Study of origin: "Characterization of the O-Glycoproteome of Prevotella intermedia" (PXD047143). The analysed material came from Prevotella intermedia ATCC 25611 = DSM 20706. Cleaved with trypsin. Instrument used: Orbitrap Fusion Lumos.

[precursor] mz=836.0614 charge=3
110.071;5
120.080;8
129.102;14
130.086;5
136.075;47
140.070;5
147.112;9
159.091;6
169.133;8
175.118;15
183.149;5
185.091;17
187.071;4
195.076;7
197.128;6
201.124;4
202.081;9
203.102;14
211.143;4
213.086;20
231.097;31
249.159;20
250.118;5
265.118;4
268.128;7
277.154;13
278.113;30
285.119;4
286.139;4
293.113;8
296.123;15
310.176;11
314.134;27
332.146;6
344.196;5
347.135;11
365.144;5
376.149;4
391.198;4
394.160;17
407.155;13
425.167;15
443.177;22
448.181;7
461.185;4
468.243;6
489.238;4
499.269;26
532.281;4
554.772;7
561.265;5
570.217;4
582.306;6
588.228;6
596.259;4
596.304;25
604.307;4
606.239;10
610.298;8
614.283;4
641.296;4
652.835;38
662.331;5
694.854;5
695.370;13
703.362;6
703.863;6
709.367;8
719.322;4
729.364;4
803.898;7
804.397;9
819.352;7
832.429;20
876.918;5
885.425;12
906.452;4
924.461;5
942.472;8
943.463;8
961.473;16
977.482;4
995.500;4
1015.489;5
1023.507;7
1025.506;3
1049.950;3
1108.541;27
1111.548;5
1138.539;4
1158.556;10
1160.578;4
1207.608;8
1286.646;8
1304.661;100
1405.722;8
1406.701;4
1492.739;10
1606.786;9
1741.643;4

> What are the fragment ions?
ion	m/z
y1+ +K	147.112
y2+ +Y	310.176
y4+ +SA	468.243
y6+ +GA	596.304
y7+ +V	695.370
y8+ +H	832.429
y9+ +E	961.473
y10+ +F	1108.541
y10++	554.772
y11+ +V	1207.608
y11++	604.307
y12+ +P	1304.661
y12++	652.835
y13+ +T	1405.722
y13++	703.362
y14+ +S	1492.739
y15+ +N	1606.786
y15++	803.898
y16++ +Y	885.425
y18++ +YL	1023.507
y20++ +TE	1138.539
b2+ +ET	231.097
b3+ +T	332.146
b4+ +E	461.185
y1-H2O+	129.102
y1-NH3+	130.086
y9-H2O+	943.463
y12-H2O+	1286.646
y16-NH3++	876.918
b2-H2O+	213.086
b3-H2O+	314.134
b4-H2O+	443.177
b5-H2O+	606.239
b6-H2O+	719.322
a2+	203.102
int PV-CO	169.133
int PV	197.128
int NS	202.081
int YL-CO	249.159
int YN-CO	250.118
int EY-CO	265.118
int STP-H2O	268.128
int YL	277.154
int YN	278.113
int STP	286.139
int EY	293.113
int PVF	344.196
int YNS-H2O	347.135
int YNS	365.144
int TEY-H2O	376.149
int LYN	391.198
int TEY	394.160
int PVFEH	610.298
int PVFEHV	709.367
Imm-H	110.071
Imm-F	120.080
Imm-Y	136.075
y13++ isotope	703.863
y15++ isotope	804.397

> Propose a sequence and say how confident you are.
ETTEYLYNSTPVFEHVGASAYK
Certainty: 99%

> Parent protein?
Dihydrofolate synthase/folylpolyglutamate synthase (CTM46_06350, A0A2D3LKF0), residues 5 to 26 (shared; other genes: 13).

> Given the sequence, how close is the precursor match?
The calculated m/z comes out at 836.0639, for an error of -3.0 ppm.

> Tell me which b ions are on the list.
b2, b3 and b4.

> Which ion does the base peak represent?
The signal at m/z 1304.661 is annotated y12+: the last 12 residues (PVFEHVGASAYK), charge 1+.